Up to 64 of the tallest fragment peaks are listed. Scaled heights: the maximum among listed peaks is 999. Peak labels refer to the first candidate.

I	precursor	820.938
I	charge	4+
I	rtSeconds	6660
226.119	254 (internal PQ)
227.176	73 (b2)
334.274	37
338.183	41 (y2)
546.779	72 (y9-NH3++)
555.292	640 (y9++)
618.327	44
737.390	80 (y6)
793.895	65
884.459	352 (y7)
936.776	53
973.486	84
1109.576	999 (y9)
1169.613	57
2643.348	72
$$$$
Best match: ILWGPQLVTVHVKDENDQVPQFSQAIYR
Confidence: about even

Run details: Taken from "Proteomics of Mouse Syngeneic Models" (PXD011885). The sample material stems from Mus musculus. Conditions of this sample: strain: RENCA; tumor type: renal cancer; extract: membrane-enriched fraction. Proteolysis: trypsin. Spectra were acquired by HCD fragmentation; the instrument was Q Exactive.